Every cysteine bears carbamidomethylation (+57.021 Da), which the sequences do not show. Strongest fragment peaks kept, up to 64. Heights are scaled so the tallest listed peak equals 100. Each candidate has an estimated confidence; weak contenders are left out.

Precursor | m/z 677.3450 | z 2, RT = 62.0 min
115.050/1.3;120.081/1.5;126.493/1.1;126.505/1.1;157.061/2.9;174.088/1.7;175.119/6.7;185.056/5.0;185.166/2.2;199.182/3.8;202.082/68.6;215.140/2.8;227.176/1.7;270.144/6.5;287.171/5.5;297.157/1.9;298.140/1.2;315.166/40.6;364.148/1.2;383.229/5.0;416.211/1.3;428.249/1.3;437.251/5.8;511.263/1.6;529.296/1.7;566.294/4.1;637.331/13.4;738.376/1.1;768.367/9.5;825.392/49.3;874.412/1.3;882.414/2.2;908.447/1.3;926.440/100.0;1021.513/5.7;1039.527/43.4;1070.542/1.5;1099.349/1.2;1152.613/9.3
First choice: SNLLTGMAEYVR (prob. 0.99)
Calculated mass: 1352.6758 Da; Precursor mass error: -0.3 ppm; Share of listed intensity explained: 92%; From protein: Protein farnesyltransferase subunit beta (SMACR_07927, A0A8S8ZSZ3); Protein positions: 294-305; Species: Sordaria macrospora; Order not shown by the fragments: S1-N2, Y10-V11
What each peak is: y8 926.44, b2 202.08, y7 825.39, y9 1039.53, b3 315.17, y5 637.33, y6 768.37, y10 1152.61, y1 175.12, y3 437.25, y9-H2O 1021.51, a3 287.17, b2-NH3 185.06, y4 566.29, int. LL-CO 199.18, int. LT 215.14, b3-H2O 297.16, b5 529.30, int. LL 227.18, a2 174.09, y9-H2O++ 511.26, b4 428.25, b3-NH3 298.14, int. AEY 364.15

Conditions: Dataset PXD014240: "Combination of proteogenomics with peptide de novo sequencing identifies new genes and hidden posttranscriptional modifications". Derived from Sordaria macrospora. The sample: strain: R19027 (wild type); genotype: wild type; genome: PRJNA391581; material: mycelium; time: 7 days; medium: BMM liquid medium; method: trypsin digestion, pH 8. The enzyme used for digestion was trypsin.